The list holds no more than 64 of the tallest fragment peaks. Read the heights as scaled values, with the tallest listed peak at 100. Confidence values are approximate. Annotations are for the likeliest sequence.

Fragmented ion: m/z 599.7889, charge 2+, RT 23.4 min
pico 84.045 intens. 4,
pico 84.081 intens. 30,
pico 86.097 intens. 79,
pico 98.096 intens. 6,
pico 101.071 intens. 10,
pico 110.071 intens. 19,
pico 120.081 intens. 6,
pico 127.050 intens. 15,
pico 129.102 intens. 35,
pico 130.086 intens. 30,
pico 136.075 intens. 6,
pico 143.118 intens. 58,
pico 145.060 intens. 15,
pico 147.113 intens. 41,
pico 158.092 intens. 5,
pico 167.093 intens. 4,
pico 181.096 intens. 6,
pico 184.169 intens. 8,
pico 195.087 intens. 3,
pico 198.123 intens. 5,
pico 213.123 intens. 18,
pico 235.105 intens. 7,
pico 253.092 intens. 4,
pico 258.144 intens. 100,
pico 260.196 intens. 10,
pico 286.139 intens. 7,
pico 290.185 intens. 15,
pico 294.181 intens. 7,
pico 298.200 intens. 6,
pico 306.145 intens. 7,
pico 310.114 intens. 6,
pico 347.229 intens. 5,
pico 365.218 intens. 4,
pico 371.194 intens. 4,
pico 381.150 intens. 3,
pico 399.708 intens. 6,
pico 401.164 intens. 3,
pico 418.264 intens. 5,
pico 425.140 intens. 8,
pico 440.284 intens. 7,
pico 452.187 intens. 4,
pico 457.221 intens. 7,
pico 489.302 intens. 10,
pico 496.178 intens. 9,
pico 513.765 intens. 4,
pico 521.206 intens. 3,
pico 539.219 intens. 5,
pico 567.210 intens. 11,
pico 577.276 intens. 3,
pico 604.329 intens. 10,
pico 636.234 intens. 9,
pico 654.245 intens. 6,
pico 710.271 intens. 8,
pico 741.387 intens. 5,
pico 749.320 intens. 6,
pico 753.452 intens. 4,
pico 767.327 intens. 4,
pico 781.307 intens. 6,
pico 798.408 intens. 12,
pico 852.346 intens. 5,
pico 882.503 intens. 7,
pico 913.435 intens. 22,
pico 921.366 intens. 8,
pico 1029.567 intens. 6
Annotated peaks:
immonium K-NH3: 84.08
immonium L/I: 86.10
immonium H: 110.07
y1-H2O: 129.10
y1-NH3: 130.09
a1: 145.06
y1: 147.11
internal-GH-CO: 167.09
internal-GH: 195.09
internal-HD: 253.09
a2: 258.14
y2: 260.20
b2: 286.14
internal-DGH: 310.11
y3: 347.23
y7++: 371.19
internal-GHDA: 381.15
y8++: 399.71
b3: 401.16
y4: 418.26
internal-DGHD: 425.14
y9++: 457.22
y5: 489.30
y10++: 513.77
y6: 604.33
b6: 710.27
y7: 741.39
b7: 781.31
y8: 798.41
b8: 852.35
y9: 913.44
b9-H2O: 921.37
Top hit: [+57.0215]-DIDGHDAASIK, probability 80%; D[+57.0215]IDGHDAASIK, probability 5%
The doubt is over which residue is modified.
Organism: Escherichia coli | Neutral mass: 1197.563 Da

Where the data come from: The sample comes from Escherichia coli. The digest was prepared with trypsin. Precursors were fragmented using HCD; instrument: Q Exactive.